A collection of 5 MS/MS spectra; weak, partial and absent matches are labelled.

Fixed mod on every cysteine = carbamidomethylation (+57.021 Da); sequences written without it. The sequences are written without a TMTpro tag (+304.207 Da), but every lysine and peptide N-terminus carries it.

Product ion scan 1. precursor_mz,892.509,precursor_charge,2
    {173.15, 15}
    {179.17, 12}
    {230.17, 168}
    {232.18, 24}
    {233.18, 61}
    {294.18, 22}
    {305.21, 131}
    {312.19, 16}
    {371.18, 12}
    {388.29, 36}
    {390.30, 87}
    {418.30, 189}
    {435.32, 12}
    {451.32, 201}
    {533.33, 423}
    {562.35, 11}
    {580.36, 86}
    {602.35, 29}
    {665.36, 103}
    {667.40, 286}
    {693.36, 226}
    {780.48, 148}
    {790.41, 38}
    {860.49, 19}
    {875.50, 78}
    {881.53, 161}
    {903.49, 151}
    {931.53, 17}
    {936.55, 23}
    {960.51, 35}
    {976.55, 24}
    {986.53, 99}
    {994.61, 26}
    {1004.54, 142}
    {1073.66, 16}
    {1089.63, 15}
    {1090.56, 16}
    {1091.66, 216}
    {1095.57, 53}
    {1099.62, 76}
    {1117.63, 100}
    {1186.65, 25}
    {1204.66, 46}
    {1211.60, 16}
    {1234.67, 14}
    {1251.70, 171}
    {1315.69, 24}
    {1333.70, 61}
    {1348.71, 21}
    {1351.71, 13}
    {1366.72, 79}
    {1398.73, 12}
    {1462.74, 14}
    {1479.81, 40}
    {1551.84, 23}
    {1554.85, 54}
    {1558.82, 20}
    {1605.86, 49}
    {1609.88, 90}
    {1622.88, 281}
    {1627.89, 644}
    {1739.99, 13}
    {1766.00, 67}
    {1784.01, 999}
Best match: LDCPLTLSEK, probability 99%
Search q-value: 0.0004
Fragment ions:
    {173.15, 15} (none)
    {179.17, 12} (none)
    {230.17, 168} (none)
    {232.18, 24} (none)
    {233.18, 61} (none)
    {294.18, 22} (int. PLT-H2O)
    {305.21, 131} (tag ion)
    {312.19, 16} (int. PLT)
    {371.18, 12} (int. CPL)
    {388.29, 36} (none)
    {390.30, 87} (a1)
    {418.30, 189} (b1)
    {435.32, 12} (none)
    {451.32, 201} (y1)
    {533.33, 423} (b2)
    {562.35, 11} (y2-H2O)
    {580.36, 86} (y2)
    {602.35, 29} (none)
    {665.36, 103} (a3)
    {667.40, 286} (y3)
    {693.36, 226} (b3)
    {780.48, 148} (y4)
    {790.41, 38} (b4)
    {860.49, 19} (none)
    {875.50, 78} (a5)
    {881.53, 161} (y5)
    {903.49, 151} (b5)
    {931.53, 17} (none)
    {936.55, 23} (none)
    {960.51, 35} (none)
    {976.55, 24} (a6)
    {986.53, 99} (b6-H2O)
    {994.61, 26} (y6)
    {1004.54, 142} (b6)
    {1073.66, 16} (y7-H2O)
    {1089.63, 15} (a7)
    {1090.56, 16} (none)
    {1091.66, 216} (y7)
    {1095.57, 53} (none)
    {1099.62, 76} (b7-H2O)
    {1117.63, 100} (b7)
    {1186.65, 25} (b8-H2O)
    {1204.66, 46} (b8)
    {1211.60, 16} (none)
    {1234.67, 14} (y8-NH3)
    {1251.70, 171} (y8)
    {1315.69, 24} (b9-H2O)
    {1333.70, 61} (b9)
    {1348.71, 21} (y9-H2O)
    {1351.71, 13} (none)
    {1366.72, 79} (y9)
    {1398.73, 12} (none)
    {1462.74, 14} (none)
    {1479.81, 40} (none)
    {1551.84, 23} (none)
    {1554.85, 54} (none)
    {1558.82, 20} (none)
    {1605.86, 49} (none)
    {1609.88, 90} (none)
    {1622.88, 281} (none)
    {1627.89, 644} (none)
    {1739.99, 13} (none)
    {1766.00, 67} (none)
    {1784.01, 999} (p)

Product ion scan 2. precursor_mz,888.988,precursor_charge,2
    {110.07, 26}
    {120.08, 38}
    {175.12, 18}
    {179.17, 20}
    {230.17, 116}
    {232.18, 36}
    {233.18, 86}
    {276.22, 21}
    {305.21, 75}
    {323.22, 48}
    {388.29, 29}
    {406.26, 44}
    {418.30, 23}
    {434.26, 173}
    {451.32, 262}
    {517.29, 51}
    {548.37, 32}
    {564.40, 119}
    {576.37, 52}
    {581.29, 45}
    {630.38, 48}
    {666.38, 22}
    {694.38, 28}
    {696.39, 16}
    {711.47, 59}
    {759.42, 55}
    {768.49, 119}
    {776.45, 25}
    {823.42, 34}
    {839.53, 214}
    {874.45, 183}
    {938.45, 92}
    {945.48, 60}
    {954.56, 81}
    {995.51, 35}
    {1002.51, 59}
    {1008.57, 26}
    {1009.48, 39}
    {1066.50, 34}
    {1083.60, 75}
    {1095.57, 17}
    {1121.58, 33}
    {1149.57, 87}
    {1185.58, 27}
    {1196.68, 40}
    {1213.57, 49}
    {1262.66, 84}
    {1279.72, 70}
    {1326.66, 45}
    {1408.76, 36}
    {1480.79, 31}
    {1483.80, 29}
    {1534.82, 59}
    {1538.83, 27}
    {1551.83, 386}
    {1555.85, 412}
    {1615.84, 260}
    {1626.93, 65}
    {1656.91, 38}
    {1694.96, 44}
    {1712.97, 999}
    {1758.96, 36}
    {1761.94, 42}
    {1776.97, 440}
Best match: EM(ox)IEDAGFLK, probability 99%
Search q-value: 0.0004
Fragment ions:
    {110.07, 26} (none)
    {120.08, 38} (F immonium)
    {175.12, 18} (none)
    {179.17, 20} (none)
    {230.17, 116} (none)
    {232.18, 36} (none)
    {233.18, 86} (none)
    {276.22, 21} (none)
    {305.21, 75} (tag ion)
    {323.22, 48} (none)
    {388.29, 29} (none)
    {406.26, 44} (a1)
    {418.30, 23} (none)
    {434.26, 173} (b1)
    {451.32, 262} (y1)
    {517.29, 51} (b2-CH4SO)
    {548.37, 32} (none)
    {564.40, 119} (y2)
    {576.37, 52} (none)
    {581.29, 45} (b2)
    {630.38, 48} (b3-CH4SO)
    {666.38, 22} (a3)
    {694.38, 28} (b3)
    {696.39, 16} (none)
    {711.47, 59} (y3)
    {759.42, 55} (b4-CH4SO)
    {768.49, 119} (y4)
    {776.45, 25} (none)
    {823.42, 34} (b4)
    {839.53, 214} (y5)
    {874.45, 183} (b5-CH4SO)
    {938.45, 92} (b5)
    {945.48, 60} (b6-CH4SO)
    {954.56, 81} (y6)
    {995.51, 35} (none)
    {1002.51, 59} (b7-CH4SO)
    {1008.57, 26} (none)
    {1009.48, 39} (b6)
    {1066.50, 34} (b7)
    {1083.60, 75} (y7)
    {1095.57, 17} (none)
    {1121.58, 33} (none)
    {1149.57, 87} (b8-CH4SO)
    {1185.58, 27} (a8)
    {1196.68, 40} (y8)
    {1213.57, 49} (b8)
    {1262.66, 84} (b9-CH4SO)
    {1279.72, 70} (y9-CH4SO)
    {1326.66, 45} (b9)
    {1408.76, 36} (none)
    {1480.79, 31} (none)
    {1483.80, 29} (none)
    {1534.82, 59} (none)
    {1538.83, 27} (none)
    {1551.83, 386} (none)
    {1555.85, 412} (none)
    {1615.84, 260} (none)
    {1626.93, 65} (none)
    {1656.91, 38} (none)
    {1694.96, 44} (none)
    {1712.97, 999} (none)
    {1758.96, 36} (none)
    {1761.94, 42} (none)
    {1776.97, 440} (p)

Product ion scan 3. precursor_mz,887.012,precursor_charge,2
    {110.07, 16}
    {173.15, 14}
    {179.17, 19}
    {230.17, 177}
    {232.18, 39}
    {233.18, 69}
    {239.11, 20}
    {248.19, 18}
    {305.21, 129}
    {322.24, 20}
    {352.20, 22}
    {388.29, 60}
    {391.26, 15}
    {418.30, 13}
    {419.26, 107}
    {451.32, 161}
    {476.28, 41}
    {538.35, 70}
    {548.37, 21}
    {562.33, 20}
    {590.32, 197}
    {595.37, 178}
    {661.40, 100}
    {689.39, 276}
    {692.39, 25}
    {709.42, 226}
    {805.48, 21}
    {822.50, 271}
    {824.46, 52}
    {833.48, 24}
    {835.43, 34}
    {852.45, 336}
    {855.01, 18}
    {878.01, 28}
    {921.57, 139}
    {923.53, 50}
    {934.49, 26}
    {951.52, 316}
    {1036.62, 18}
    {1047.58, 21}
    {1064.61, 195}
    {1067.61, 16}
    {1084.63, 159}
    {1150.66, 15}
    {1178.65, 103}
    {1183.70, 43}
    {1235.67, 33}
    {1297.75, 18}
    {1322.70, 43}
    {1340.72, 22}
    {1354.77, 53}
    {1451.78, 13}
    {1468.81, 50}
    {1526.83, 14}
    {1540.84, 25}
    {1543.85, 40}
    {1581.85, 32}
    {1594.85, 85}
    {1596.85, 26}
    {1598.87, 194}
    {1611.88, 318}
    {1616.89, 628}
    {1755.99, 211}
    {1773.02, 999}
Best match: NGNVYVLNGSK, probability 99%
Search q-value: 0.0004
Fragment ions:
    {110.07, 16} (none)
    {173.15, 14} (none)
    {179.17, 19} (none)
    {230.17, 177} (none)
    {232.18, 39} (none)
    {233.18, 69} (none)
    {239.11, 20} (none)
    {248.19, 18} (none)
    {305.21, 129} (tag ion)
    {322.24, 20} (none)
    {352.20, 22} (none)
    {388.29, 60} (none)
    {391.26, 15} (a1)
    {418.30, 13} (none)
    {419.26, 107} (b1)
    {451.32, 161} (y1)
    {476.28, 41} (b2)
    {538.35, 70} (y2)
    {548.37, 21} (none)
    {562.33, 20} (a3)
    {590.32, 197} (b3)
    {595.37, 178} (y3)
    {661.40, 100} (a4)
    {689.39, 276} (b4)
    {692.39, 25} (y4-NH3)
    {709.42, 226} (y4)
    {805.48, 21} (y5-NH3)
    {822.50, 271} (y5)
    {824.46, 52} (a5)
    {833.48, 24} (none)
    {835.43, 34} (b5-NH3)
    {852.45, 336} (b5)
    {855.01, 18} (none)
    {878.01, 28} (p-H2O++)
    {921.57, 139} (y6)
    {923.53, 50} (a6)
    {934.49, 26} (b6-NH3)
    {951.52, 316} (b6)
    {1036.62, 18} (none)
    {1047.58, 21} (b7-NH3)
    {1064.61, 195} (b7)
    {1067.61, 16} (y7-NH3)
    {1084.63, 159} (y7)
    {1150.66, 15} (a8)
    {1178.65, 103} (b8)
    {1183.70, 43} (y8)
    {1235.67, 33} (b9)
    {1297.75, 18} (y9)
    {1322.70, 43} (b10)
    {1340.72, 22} (none)
    {1354.77, 53} (y10)
    {1451.78, 13} (none)
    {1468.81, 50} (none)
    {1526.83, 14} (none)
    {1540.84, 25} (none)
    {1543.85, 40} (none)
    {1581.85, 32} (none)
    {1594.85, 85} (none)
    {1596.85, 26} (none)
    {1598.87, 194} (none)
    {1611.88, 318} (none)
    {1616.89, 628} (none)
    {1755.99, 211} (none)
    {1773.02, 999} (p)

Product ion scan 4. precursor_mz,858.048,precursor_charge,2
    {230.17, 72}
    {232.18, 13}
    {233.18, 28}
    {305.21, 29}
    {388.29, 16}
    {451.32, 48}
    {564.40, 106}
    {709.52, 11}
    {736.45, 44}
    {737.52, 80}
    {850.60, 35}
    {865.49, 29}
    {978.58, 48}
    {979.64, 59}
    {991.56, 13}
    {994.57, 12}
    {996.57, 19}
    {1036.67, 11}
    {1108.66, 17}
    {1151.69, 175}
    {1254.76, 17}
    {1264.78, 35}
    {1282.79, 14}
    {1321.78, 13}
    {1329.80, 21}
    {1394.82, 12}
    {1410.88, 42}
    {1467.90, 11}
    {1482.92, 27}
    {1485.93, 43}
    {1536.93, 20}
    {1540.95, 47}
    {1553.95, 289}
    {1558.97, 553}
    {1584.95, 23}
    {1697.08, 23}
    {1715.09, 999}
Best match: KLEGDLK, probability 50%; KIEGDLK, probability 50%
Fragment ions (first sequence):
    {230.17, 72} (none)
    {232.18, 13} (none)
    {233.18, 28} (none)
    {305.21, 29} (tag ion)
    {388.29, 16} (none)
    {451.32, 48} (y1)
    {564.40, 106} (y2)
    {709.52, 11} (a1)
    {736.45, 44} (y4)
    {737.52, 80} (b1)
    {850.60, 35} (b2)
    {865.49, 29} (y5)
    {978.58, 48} (y6)
    {979.64, 59} (b3)
    {991.56, 13} (none)
    {994.57, 12} (none)
    {996.57, 19} (none)
    {1036.67, 11} (b4)
    {1108.66, 17} (none)
    {1151.69, 175} (b5)
    {1254.76, 17} (none)
    {1264.78, 35} (b6)
    {1282.79, 14} (none)
    {1321.78, 13} (none)
    {1329.80, 21} (none)
    {1394.82, 12} (none)
    {1410.88, 42} (none)
    {1467.90, 11} (none)
    {1482.92, 27} (none)
    {1485.93, 43} (none)
    {1536.93, 20} (none)
    {1540.95, 47} (none)
    {1553.95, 289} (none)
    {1558.97, 553} (none)
    {1584.95, 23} (none)
    {1697.08, 23} (none)
    {1715.09, 999} (p)

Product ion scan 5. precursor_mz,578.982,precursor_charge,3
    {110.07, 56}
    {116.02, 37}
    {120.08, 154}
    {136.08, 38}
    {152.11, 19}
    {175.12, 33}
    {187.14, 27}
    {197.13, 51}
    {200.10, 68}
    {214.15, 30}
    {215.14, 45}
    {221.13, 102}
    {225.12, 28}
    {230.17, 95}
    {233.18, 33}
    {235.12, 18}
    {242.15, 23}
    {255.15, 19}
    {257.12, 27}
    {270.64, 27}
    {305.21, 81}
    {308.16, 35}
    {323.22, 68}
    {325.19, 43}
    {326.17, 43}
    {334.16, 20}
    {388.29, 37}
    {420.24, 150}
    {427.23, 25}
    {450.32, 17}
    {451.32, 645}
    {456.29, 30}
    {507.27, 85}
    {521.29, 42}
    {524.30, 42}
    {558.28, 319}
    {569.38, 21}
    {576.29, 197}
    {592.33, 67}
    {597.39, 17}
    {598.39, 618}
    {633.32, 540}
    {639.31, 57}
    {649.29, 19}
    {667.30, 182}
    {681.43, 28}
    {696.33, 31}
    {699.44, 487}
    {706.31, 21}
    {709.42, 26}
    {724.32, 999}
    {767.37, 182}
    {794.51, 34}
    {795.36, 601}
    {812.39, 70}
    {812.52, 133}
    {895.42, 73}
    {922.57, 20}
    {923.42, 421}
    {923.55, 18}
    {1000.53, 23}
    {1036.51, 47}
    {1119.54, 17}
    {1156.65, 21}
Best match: DSCGAQLTFK, probability 99%
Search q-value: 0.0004
Fragment ions:
    {110.07, 56} (none)
    {116.02, 37} (none)
    {120.08, 154} (F immonium)
    {136.08, 38} (none)
    {152.11, 19} (none)
    {175.12, 33} (none)
    {187.14, 27} (int. LT-CO)
    {197.13, 51} (int. LT-H2O)
    {200.10, 68} (int. AQ)
    {214.15, 30} (int. QL-CO)
    {215.14, 45} (int. LT)
    {221.13, 102} (none)
    {225.12, 28} (none)
    {230.17, 95} (none)
    {233.18, 33} (none)
    {235.12, 18} (none)
    {242.15, 23} (int. QL)
    {255.15, 19} (none)
    {257.12, 27} (int. GAQ)
    {270.64, 27} (none)
    {305.21, 81} (tag ion)
    {308.16, 35} (none)
    {323.22, 68} (none)
    {325.19, 43} (none)
    {326.17, 43} (none)
    {334.16, 20} (none)
    {388.29, 37} (none)
    {420.24, 150} (b1)
    {427.23, 25} (none)
    {450.32, 17} (none)
    {451.32, 645} (y1)
    {456.29, 30} (none)
    {507.27, 85} (b2)
    {521.29, 42} (none)
    {524.30, 42} (none)
    {558.28, 319} (none)
    {569.38, 21} (none)
    {576.29, 197} (none)
    {592.33, 67} (none)
    {597.39, 17} (none)
    {598.39, 618} (y2)
    {633.32, 540} (none)
    {639.31, 57} (a3)
    {649.29, 19} (b3-H2O)
    {667.30, 182} (b3)
    {681.43, 28} (y3-H2O)
    {696.33, 31} (a4)
    {699.44, 487} (y3)
    {706.31, 21} (b4-H2O)
    {709.42, 26} (none)
    {724.32, 999} (b4)
    {767.37, 182} (a5)
    {794.51, 34} (y4-H2O)
    {795.36, 601} (b5)
    {812.39, 70} (none)
    {812.52, 133} (y4)
    {895.42, 73} (a6)
    {922.57, 20} (y5-H2O)
    {923.42, 421} (b6)
    {923.55, 18} (y5-NH3)
    {1000.53, 23} (none)
    {1036.51, 47} (b7)
    {1119.54, 17} (b8-H2O)
    {1156.65, 21} (none)

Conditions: Organism(s): Python bivittatus. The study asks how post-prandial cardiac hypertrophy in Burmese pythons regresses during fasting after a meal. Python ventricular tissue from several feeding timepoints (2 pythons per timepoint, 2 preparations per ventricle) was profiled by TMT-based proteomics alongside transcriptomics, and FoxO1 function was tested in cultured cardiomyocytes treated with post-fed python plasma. Protease used: trypsin. Measured on Q Exactive HF-X. Peaks come from MaxQuant's processed lists, in which most multiply charged fragments are given as 1+.